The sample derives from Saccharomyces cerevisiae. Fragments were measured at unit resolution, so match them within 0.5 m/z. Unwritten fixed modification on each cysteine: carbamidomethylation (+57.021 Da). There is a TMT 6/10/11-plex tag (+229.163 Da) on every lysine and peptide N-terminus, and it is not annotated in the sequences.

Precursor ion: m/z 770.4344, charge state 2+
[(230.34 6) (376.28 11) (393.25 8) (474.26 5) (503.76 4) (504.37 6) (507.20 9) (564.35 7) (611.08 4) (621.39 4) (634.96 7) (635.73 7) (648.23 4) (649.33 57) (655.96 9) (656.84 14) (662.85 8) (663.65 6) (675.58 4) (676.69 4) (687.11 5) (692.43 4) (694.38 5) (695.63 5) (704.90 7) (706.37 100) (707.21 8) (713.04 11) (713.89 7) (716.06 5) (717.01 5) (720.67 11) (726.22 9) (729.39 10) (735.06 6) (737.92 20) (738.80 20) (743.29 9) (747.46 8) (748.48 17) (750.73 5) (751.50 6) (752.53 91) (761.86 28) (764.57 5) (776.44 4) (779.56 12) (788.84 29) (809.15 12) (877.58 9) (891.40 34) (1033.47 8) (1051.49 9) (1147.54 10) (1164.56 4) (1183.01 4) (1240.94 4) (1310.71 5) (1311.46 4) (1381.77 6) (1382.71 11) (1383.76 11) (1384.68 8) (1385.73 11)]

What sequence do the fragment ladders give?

Neutral precursor mass: 1538.854 Da, from m/z 770.4344 at charge 2+.

Starting from water plus a proton (19.018), the y series reads from the C-terminus:
y1 376.28: +357.26 = K(+229.16)
y3 649.33: +273.05 = a gap, perhaps C(+57.02) + L/I, or S + W
y5 877.58: +228.25 = a gap, perhaps D + L/I, or E + V, or M + P, or N + N
y 1147.54: +269.96 = a gap, perhaps N + R
Subtract the last y ion from the whole peptide (MH+): 392.32 = Y with the terminal +229.16

b-ion ladder, read starting at the N-terminus, from a single proton (1.007):
b1 393.25: +392.24 = Y with the terminal +229.16
b2 507.20: +113.95 = N
b3 564.35: +57.15 = G
b5 776.44: +212.09 = a gap, perhaps D + P, or L/I + V
b6 891.40: +114.96 = D
b7 1051.49: +160.09 = C(+57.02)
b8 1164.56: +113.07 = L/I
Interval from the last b ion to the full peptide (MH+ less H2O): 357.29 = K(+229.16)

Between the cleavages of b 564.35 and y 877.58, by the precursor mass: 98.94 = V
Between the cleavages of b 776.44 and y 877.58, by the precursor mass: 113.15 = L/I

With a calculated mass of 1538.853 Da, YNGVIDCLK is the matched peptide. The steps do not tell L from I, so the letters chosen there are not shown by the ladders.

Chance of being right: 0.99
Fragment assignments: 376.28 [y1], 393.25 [b1], 507.20 [b2], 564.35 [b3], 649.33 [y3], 776.44 [b5], 877.58 [y5], 891.40 [b6], 1051.49 [b7], 1147.54 [y8], 1164.56 [b8]